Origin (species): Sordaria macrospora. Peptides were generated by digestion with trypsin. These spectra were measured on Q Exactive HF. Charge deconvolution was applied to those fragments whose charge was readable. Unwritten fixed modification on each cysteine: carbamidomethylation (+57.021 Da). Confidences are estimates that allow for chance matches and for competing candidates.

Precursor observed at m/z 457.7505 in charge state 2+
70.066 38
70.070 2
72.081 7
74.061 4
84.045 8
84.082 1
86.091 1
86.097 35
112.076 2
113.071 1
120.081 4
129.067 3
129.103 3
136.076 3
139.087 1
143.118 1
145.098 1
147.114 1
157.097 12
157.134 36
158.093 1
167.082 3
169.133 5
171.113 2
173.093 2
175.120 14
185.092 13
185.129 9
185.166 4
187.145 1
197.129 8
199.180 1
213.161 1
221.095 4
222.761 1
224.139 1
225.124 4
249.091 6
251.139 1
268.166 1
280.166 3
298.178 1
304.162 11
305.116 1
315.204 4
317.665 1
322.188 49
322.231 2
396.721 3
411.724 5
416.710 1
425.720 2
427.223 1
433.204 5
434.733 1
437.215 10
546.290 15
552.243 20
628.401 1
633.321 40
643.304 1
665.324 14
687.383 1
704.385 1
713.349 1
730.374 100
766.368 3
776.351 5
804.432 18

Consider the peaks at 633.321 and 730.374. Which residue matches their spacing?
The peaks are 97.053 apart, matching proline (P) with residue mass 97.053.

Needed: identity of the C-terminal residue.
Residue: arginine (R).

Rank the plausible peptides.
1) ALPSLEER, 99%

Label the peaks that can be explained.
70.07 [Imm-P]; 84.05 [Imm-E-H2O]; 86.10 [Imm-L/I]; 157.10 [int(PS-CO)]; 157.13 [a2]; 158.09 [y1-NH3]; 167.08 [int(PS-H2O)]; 175.12 [y1]; 185.09 [int(PS)]; 185.13 [b2]; 280.17 [int(LPS-H2O)]; 298.18 [int(LPS)]; 304.16 [y2]; 433.20 [y3]; 546.29 [y4]; 633.32 [y5]; 713.35 [y6-NH3]; 730.37 [y6]